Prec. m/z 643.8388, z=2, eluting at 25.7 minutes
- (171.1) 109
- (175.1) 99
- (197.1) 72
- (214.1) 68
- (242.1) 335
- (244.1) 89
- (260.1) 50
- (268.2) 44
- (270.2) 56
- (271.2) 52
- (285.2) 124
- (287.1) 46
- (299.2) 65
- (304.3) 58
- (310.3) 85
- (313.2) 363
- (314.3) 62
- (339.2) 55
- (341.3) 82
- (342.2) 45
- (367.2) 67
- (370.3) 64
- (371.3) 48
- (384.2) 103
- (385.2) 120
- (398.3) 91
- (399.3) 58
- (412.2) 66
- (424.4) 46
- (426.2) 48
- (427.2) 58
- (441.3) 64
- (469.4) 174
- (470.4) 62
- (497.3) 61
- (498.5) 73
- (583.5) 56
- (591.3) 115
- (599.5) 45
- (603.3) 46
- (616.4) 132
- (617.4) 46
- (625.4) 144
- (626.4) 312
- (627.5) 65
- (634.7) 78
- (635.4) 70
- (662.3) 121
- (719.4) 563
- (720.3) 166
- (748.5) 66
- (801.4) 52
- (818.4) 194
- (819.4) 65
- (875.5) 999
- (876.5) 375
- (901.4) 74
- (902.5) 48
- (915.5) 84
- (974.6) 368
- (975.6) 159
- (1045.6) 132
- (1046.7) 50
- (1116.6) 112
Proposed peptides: {"VAAAVGVGAGTEER": "99%"}
Modifications: none
Calculated monoisotopic mass: 1285.6626 Da
Error: +0.3 ppm
Matched intensity: 64%
Backbone bonds with an ion: 10 of 13
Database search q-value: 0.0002
Identified fragments: 875.5 y9, 719.4 y7, 876.5 y9+i, 974.6 y10, 313.2 b4, 242.1 b3, 818.4 y8, 469.4 b6, 720.3 y7+i, 975.6 y10+i, 625.4 b8, 1045.6 y11, 285.2 a4, 662.3 y6, 591.3 y5, 1116.6 y12, 171.1 b2, 175.1 y1, 819.4 y8+i, 441.3 a6, 470.4 b6+i, 304.3 y2, 801.4 y8-17, 1046.7 y11+i, 287.1 y2-17

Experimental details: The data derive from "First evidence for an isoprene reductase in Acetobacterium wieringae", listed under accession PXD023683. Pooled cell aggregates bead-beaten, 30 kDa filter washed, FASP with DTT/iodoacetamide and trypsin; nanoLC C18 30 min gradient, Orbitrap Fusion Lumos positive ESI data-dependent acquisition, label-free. Conditions of this sample: organism: enrichment culture (Acetobacterium wieringae and Comamonas sp.); material: cells; medium: H2/bicarbonate minimal medium; treatment: no isoprene; time: 10 days. Proteins were proteolysed with trypsin. Recorded with HCD fragmentation (instrument: Orbitrap Fusion Lumos). MS2 resolution: low (0.5 m/z tolerance).